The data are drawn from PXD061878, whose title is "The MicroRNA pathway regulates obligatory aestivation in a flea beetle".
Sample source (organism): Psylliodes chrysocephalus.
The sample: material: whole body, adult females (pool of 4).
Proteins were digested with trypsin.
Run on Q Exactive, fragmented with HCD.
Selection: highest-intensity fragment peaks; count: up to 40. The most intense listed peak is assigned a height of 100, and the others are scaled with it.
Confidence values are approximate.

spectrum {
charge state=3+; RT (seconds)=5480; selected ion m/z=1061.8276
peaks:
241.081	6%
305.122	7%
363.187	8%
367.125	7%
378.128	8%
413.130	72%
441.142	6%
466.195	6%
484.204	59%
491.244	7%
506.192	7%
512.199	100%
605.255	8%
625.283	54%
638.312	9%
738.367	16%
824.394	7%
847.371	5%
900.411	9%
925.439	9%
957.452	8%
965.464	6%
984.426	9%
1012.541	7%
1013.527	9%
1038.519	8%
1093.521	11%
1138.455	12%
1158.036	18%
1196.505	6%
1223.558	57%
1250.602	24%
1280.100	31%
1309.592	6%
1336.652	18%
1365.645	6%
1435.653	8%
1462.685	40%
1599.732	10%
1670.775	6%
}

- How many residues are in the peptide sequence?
  27 residues long.

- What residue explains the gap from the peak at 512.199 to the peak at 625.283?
  Delta = 113.084; match: leucine or isoleucine (L/I) (residue mass 113.084).

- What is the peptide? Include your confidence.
  [Gln->pyro-Glu]-QEGDVLIMEC[Carbamidomethyl]LLEAHPDPDITWFQSEK
How sure: 99%

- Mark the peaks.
  363.187 is y3, 491.244 is y4, 638.312 is y5, 824.394 is y6, 925.439 is y7, 1038.519 is y8, 1250.602 is y10, 1365.645 is y11, 1462.685 is y12, 1599.732 is y13, 1670.775 is y14, 900.411 is y15²⁺, 1093.521 is y18²⁺, 1158.036 is y19²⁺, 1223.558 is y20²⁺, 1280.100 is y21²⁺, 1336.652 is y22²⁺, 241.081 is b2, 413.130 is b4, 512.199 is b5, 625.283 is b6, 738.367 is b7, 484.204 is a5

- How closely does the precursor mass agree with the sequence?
  The theoretical m/z is 1061.8265, which gives an error of +1.0 ppm.

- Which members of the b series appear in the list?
  b2, b4, b5, b6 and b7.